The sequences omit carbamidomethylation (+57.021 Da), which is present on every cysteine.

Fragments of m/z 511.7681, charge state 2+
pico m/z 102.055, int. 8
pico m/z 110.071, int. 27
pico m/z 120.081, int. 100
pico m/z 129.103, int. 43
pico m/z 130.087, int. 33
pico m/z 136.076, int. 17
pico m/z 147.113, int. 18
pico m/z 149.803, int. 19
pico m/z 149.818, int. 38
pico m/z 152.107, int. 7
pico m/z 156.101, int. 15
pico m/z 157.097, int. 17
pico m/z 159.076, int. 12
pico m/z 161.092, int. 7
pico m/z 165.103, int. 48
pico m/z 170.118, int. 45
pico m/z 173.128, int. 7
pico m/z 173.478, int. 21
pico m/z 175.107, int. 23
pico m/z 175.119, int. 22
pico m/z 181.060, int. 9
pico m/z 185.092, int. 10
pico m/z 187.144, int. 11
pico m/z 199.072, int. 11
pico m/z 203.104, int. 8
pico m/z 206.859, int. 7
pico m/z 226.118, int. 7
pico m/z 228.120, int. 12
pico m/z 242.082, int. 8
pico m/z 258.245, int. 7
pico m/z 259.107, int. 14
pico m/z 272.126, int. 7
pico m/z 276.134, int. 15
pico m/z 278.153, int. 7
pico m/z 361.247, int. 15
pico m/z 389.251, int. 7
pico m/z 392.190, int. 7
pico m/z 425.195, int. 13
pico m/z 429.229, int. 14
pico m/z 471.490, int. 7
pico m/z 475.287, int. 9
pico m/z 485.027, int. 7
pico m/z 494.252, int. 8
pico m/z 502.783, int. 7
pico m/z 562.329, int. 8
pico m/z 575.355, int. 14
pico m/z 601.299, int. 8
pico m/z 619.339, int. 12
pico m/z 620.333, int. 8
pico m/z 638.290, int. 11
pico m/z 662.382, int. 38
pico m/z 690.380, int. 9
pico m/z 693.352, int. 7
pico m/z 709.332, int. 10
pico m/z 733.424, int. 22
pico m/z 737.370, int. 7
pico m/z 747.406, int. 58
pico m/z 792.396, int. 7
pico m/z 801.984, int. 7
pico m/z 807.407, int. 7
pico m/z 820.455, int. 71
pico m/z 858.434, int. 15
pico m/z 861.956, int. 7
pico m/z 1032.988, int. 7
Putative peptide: FQGAGSNK[+86.0368]K
Match probability: 90%
Alternative assignments: -
Chemical formula: C44H71N13O15
Mass error: +2.3 ppm
Explained intensity: 33%
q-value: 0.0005
From protein: Interleukin enhancer-binding factor 3 (Ilf3, Q9Z1X4)
Residues: 566-574
Species: Mus musculus
Peak annotations: imm F (120.081), y1-H2O (129.103), y1-NH3 (130.087), y1 (147.113), b2-NH3 (259.107), b2 (276.134), y2 (361.247), y8-H2O++ (429.229), y3 (475.287), y4 (562.329), y5 (619.339), y6 (690.380), y7 (747.406), y8-NH3 (858.434)

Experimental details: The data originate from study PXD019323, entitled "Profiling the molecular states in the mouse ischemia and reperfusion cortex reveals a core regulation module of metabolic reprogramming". The biological source of the sample is Mus musculus. Protease: trypsin. The instrument in this experiment was Q Exactive Plus; ions were fragmented by HCD.